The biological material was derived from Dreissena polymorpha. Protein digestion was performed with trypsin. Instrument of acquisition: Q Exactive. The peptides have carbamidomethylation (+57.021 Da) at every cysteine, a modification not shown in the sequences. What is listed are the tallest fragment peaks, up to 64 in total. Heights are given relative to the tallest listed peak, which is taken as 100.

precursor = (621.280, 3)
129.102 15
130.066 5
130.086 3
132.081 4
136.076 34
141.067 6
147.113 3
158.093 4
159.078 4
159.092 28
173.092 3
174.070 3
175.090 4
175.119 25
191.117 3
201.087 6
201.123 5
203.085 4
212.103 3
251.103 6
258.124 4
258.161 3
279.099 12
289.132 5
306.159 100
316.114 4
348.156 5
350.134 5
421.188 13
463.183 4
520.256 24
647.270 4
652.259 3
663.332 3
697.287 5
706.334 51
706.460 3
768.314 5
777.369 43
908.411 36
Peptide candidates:
1. YDAEFAASVMAWVDMR: firm, 99%
Elemental formula: C83H120N20O25S2
Bonds covered: 11 of 15
Order taken from the database: Y1-D2, E4-A6, S8-V9
Annotation:
136.08: immonium Y
141.07: internal AS-H2O
158.09: y1-NH3
159.08: internal AS
159.09: immonium W
173.09: internal AE-CO
175.09: internal MA-CO
175.12: y1
201.09: internal AE
203.09: internal MA
251.10: a2
258.12: internal AW
279.10: b2
289.13: y2-NH3
306.16: y2
316.11: internal DAE
348.16: internal AEF
350.13: b3
421.19: y3
463.18: internal DAEF
520.26: y4
697.29: b6
706.33: y5
768.31: b7
777.37: y6
908.41: y7